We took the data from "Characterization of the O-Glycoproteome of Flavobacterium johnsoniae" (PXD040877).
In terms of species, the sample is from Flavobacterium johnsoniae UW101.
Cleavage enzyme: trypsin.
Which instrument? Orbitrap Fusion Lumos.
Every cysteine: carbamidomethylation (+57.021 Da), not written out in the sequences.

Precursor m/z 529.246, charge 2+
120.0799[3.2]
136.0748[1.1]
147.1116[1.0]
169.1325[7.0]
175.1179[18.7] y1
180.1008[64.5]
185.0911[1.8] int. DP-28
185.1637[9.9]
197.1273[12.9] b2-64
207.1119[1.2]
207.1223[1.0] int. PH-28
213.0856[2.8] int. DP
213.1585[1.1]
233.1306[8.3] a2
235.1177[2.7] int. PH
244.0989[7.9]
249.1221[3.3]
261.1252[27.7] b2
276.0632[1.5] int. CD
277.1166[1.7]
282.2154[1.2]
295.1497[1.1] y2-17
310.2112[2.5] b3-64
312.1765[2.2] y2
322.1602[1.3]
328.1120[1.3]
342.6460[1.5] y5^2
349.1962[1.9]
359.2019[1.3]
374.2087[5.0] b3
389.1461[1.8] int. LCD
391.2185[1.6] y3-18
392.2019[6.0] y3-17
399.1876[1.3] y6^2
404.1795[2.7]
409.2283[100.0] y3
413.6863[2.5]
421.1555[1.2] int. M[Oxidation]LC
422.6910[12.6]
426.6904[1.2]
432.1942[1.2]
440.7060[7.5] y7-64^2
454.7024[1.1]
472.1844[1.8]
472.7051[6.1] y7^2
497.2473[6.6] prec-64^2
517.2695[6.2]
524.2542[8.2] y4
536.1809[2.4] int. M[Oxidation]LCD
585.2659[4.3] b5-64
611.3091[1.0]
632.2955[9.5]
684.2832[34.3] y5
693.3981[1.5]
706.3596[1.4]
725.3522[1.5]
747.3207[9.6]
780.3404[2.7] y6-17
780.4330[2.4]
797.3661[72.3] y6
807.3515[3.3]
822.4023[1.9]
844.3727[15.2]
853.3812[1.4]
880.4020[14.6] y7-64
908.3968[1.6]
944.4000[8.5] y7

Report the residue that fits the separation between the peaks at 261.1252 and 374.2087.
The spacing comes out at 113.0835. That corresponds to leucine or isoleucine (L/I), residue mass 113.0841.

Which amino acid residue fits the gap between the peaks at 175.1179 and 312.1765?
They sit 137.0586 apart, and that matches histidine (H) (residue mass 137.0589).

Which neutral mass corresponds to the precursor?
The expression (m/z − 1.00728) × 2 evaluates to 1056.477 Da.

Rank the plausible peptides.
IM[Oxidation]LCDPHR (confident)